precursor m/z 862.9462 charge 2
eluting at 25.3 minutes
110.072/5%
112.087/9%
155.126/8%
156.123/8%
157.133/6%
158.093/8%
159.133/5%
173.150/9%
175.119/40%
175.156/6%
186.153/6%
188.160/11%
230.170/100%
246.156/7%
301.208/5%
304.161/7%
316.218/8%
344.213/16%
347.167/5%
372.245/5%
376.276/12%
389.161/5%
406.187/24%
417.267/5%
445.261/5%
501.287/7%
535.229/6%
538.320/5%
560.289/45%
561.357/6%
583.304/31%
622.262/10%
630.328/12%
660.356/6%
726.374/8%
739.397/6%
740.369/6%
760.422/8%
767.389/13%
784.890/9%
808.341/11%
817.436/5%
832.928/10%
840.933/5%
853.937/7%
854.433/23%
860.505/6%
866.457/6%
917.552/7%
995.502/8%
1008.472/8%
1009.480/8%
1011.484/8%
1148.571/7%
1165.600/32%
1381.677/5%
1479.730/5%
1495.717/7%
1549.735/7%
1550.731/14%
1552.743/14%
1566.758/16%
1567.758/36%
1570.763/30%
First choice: (+229.16)-NTDK(+229.16)WSEC(+57.02)AR (confidence 99%)
Modified residues: a TMT 6/10/11-plex tag on the N-terminus, a TMT 6/10/11-plex tag on K4 and carbamidomethylation on C8
Elemental formula: C67[13C]8H119N19[15N]2O23S
Calculated monoisotopic mass: 1723.8717 Da
Matched intensity: 55%
Cleavages seen: 9 of 9
Stretches of unproven order: none
Peak identities:
110.072/5% (?)
112.087/9% (imm(R-NH3))
155.126/8% (?)
156.123/8% (?)
157.133/6% (?)
158.093/8% (y1-NH3)
159.133/5% (?)
173.150/9% (?)
175.119/40% (y1)
175.156/6% (?)
186.153/6% (?)
188.160/11% (?)
230.170/100% (intact tag)
246.156/7% (y2)
301.208/5% (?)
304.161/7% (?)
316.218/8% (a1)
344.213/16% (b1)
347.167/5% (?)
372.245/5% (?)
376.276/12% (?)
389.161/5% (y3-NH3)
406.187/24% (y3)
417.267/5% (a2)
445.261/5% (b2)
501.287/7% (?)
535.229/6% (y4)
538.320/5% (?)
560.289/45% (b3)
561.357/6% (?)
583.304/31% (y7 2+)
622.262/10% (y5)
630.328/12% (?)
660.356/6% (b7 2+)
726.374/8% (?)
739.397/6% (?)
740.369/6% (b8 2+)
760.422/8% (int TDK(+229.16)W)
767.389/13% (?)
784.890/9% (?)
808.341/11% (y6)
817.436/5% (?)
832.928/10% (?)
840.933/5% (?)
853.937/7% (p-H2O 2+)
854.433/23% (p-NH3 2+)
860.505/6% (?)
866.457/6% (?)
917.552/7% (b4)
995.502/8% (?)
1008.472/8% (?)
1009.480/8% (?)
1011.484/8% (?)
1148.571/7% (y7-NH3)
1165.600/32% (y7)
1381.677/5% (y9)
1479.730/5% (b8)
1495.717/7% (?)
1549.735/7% (?)
1550.731/14% (?)
1552.743/14% (?)
1566.758/16% (?)
1567.758/36% (?)
1570.763/30% (?)

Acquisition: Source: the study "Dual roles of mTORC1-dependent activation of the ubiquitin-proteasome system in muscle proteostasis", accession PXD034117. The sample originates from Mus musculus. Recorded for this sample: material: skeletal muscle. The peptides result from digestion with trypsin. The measurements were made on Q Exactive HF.